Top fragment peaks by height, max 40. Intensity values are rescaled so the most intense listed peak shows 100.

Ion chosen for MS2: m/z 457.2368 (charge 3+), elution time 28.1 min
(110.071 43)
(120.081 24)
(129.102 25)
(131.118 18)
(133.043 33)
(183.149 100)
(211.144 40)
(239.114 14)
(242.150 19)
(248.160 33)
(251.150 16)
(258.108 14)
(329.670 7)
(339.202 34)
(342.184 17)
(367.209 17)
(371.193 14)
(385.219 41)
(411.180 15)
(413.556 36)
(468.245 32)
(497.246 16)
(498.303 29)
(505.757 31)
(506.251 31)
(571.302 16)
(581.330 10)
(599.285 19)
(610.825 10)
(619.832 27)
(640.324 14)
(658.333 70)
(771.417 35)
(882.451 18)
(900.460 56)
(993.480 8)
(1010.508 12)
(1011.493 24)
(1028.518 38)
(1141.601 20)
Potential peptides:
#1 MPLQELC[+57.0215]LHTK	0.99
PTMs: carbamidomethylation on C7
Theoretical neutral mass: 1368.6894 Da
Mass error: -0.6 ppm
Matched intensity: 94%
Bonds covered: 9 of 10
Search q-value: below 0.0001
Protein: 3'-5' RNA helicase YTHDC2 (YTHDC2, Q9H6S0)
Protein positions: 771-781
Precursor neutral mass: 1368.689 Da
Order not shown by the fragments: T10-K11
Peaks accounted for: 183.149 -> int(PL-CO), 658.333 -> y5, 900.460 -> y7, 110.071 -> imm(H), 385.219 -> y3, 211.144 -> int(PL), 1028.518 -> y8, 413.556 -> y10(3+), 771.417 -> y6, 339.202 -> int(PLQ), 133.043 -> imm(C(cam)), 248.160 -> y2, 468.245 -> int(PLQE), 506.251 -> y8-NH3(2+), 505.757 -> y8-H2O(2+), 498.303 -> y4, 619.832 -> y10(2+), 129.102 -> y1-H2O, 1011.493 -> y8-NH3, 1141.601 -> y9, 599.285 -> b5, 242.150 -> int(LQ), 882.451 -> y7-H2O, 367.209 -> y3-H2O, 342.184 -> b3, 251.150 -> int(LH), 571.302 -> y9(2+), 411.180 -> int(C[+57.0215]LH), 640.324 -> y5-H2O, 258.108 -> int(QE), 371.193 -> int(LQE), 239.114 -> int(HT), 1010.508 -> y8-H2O, 581.330 -> int(PLQEL), 610.825 -> y10-H2O(2+), 329.670 -> y5(2+)

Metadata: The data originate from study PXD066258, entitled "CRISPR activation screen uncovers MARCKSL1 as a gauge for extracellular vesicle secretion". The sample comes from Homo sapiens. The study asks how cells balance plasma membrane budding and late endosome fusion in extracellular vesicle release, following up a CRISPRa screen that identified MARCKSL1 as a regulator of CD63 surface display. These runs are gel bands from TurboID proximity biotinylation pull-downs used to find MARCKSL1 interaction partners in human cells. The enzyme used for digestion was trypsin. Fragmentation mode: HCD.